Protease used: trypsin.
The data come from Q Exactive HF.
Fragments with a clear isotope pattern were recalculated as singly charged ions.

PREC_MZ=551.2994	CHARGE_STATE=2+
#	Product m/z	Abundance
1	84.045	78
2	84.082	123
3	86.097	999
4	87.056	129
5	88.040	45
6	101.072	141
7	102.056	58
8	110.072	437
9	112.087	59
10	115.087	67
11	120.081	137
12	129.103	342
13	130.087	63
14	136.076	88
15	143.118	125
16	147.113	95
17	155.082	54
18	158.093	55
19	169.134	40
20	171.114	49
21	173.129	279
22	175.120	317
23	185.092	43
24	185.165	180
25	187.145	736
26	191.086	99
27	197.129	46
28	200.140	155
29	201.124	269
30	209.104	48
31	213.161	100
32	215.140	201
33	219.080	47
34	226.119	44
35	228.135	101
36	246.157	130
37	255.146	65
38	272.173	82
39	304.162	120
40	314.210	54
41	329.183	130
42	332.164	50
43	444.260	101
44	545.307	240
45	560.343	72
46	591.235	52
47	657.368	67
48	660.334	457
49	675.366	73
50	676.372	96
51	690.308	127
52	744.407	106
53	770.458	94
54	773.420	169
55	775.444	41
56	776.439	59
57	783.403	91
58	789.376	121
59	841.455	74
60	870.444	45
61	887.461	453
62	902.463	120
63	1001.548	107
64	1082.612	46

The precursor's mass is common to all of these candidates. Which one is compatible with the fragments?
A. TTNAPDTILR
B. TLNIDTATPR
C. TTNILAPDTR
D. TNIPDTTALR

It's B: TLNIDTATPR. The b and y ions that match come to 1 for A, 9 for B, 1 for C and 4 for D.

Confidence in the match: high, 99%
Identified fragments: {"86.097": "immonium L/I", "87.056": "immonium N", "88.040": "immonium D", "112.087": "immonium R-NH3", "158.093": "y1-NH3", "175.120": "y1", "187.145": "a2", "197.129": "b2-H2O", "200.140": "int. LN-CO", "215.140": "b2", "228.135": "int. LN", "255.146": "y2-NH3", "272.173": "y2", "329.183": "b3", "444.260": "y4", "545.307": "y5", "660.334": "y6", "773.420": "y7", "870.444": "y8-NH3", "887.461": "y8"}